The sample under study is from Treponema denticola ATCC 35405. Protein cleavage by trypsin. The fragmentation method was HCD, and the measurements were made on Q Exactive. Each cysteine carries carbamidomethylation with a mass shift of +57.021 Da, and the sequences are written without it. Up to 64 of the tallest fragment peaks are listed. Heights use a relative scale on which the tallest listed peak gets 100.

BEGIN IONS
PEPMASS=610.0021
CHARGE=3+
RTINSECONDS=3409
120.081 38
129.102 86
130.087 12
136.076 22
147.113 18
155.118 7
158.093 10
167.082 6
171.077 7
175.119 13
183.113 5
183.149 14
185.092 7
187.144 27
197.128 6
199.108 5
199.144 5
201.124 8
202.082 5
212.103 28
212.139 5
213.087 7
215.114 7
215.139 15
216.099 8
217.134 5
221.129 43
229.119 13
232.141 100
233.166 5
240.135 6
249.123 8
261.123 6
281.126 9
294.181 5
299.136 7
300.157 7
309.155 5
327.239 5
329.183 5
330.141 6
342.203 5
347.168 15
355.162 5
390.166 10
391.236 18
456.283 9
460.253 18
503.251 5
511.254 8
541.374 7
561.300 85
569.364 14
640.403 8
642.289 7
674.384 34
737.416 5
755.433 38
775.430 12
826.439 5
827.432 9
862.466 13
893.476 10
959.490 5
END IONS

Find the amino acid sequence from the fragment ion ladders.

For the precursor at m/z 610.0021 in charge state 3+, the neutral mass is 1826.984 Da.

y fragments, read from the C-terminus, starting with one water and one proton (19.018):
y1 175.119: +156.101 = R
y2 232.141: +57.022 = G
y3 347.168: +115.027 = D
y4 460.253: +113.085 = L/I
y5 561.300: +101.047 = T
y6 674.384: +113.084 = L/I
y7 775.430: +101.046 = T
y8 862.466: +87.036 = S
Mass difference, last y ion to MH+: 965.53 = a gap, not read here

The b ladder begins at 1.007 (a proton) and is read from the N-terminus:
b ion 327.239: +326.232 = a gap, not read here
b ion 456.283: +129.044 = E
b ion 569.364: +113.081 = L/I
b ion 640.403: +71.039 = A
b ion 755.433: +115.030 = D

From b 755.433, y 862.466 and the neutral mass: 211.10 = a mass that would fit N + P

That gives {326.232}ELAD{211.10}STLTLDGR; these steps do not settle the rest. Mass does not tell L from I, so L stands for either.

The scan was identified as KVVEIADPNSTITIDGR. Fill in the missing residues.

326.232 Da is KVV, whose residues add up to 326.232.
211.10 Da is PN, whose residues add up to 211.096.
Total: 1826.974 Da calculated, 1826.984 Da from the precursor.

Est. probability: 99%
Interpreted peaks:
ion	m/z
b3-H2O^2	155.118
y1-NH3	158.093
y1	175.119
internal DP-CO	185.092
internal TI-CO	187.144
internal TI-H2O	197.128
internal VV	199.144
internal VE-CO	201.124
internal NS	202.082
internal PN	212.103
internal DP	213.087
y2-NH3	215.114
internal TI	215.139
internal VE	229.119
y2	232.141
internal PNS-H2O	281.126
internal PNS	299.136
internal IAD	300.157
b3	327.239
y6-NH3^2	329.183
y3-NH3	330.141
internal VEI	342.203
y3	347.168
b4	456.283
y4	460.253
a5	541.374
y5	561.300
b5	569.364
b6	640.403
y6	674.384
b7-H2O	737.416
b7	755.433
y7	775.430
b16^2	827.432
y8	862.466
y9-NH3	959.490